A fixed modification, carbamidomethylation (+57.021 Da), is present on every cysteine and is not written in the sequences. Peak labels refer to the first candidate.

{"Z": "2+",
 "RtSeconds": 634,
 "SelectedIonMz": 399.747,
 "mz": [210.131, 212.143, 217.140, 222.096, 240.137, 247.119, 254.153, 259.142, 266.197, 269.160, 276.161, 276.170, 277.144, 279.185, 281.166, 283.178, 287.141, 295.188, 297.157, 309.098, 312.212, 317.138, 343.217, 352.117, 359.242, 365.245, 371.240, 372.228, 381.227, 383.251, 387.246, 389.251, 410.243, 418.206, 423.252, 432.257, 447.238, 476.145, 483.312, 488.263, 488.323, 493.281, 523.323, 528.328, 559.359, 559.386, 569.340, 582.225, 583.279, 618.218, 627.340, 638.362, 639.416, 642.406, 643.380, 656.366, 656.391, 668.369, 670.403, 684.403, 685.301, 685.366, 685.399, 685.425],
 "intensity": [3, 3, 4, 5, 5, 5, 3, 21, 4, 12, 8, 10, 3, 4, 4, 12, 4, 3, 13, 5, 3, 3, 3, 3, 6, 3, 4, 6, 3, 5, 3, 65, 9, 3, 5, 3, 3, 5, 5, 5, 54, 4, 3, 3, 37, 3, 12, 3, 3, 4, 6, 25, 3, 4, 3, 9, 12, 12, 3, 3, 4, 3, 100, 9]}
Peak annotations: y2 = 276.17, y3 = 389.25, y4 = 488.32, y5 = 559.36, y7 = 685.40, b3 = 240.14, b5 = 410.24, b6 = 523.32, y2-NH3 = 259.14, y3-H2O = 371.24, y3-NH3 = 372.23, y7-NH3 = 668.37, a3 = 212.14, int GS(-18.01)AV = 297.16
ID: LGS(-18.01)AVITR
Confidence in the match: 0.90
Modified residues: dehydration on S3 | Calculated monoisotopic mass: 797.4759 Da | Matched intensity: 57% | Neutral mass: 797.479 Da | Stretches of unproven order: G2-S3, T7-R8

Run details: Enzyme used for proteolysis: trypsin. Measurements were performed with timsTOF Pro as the instrument.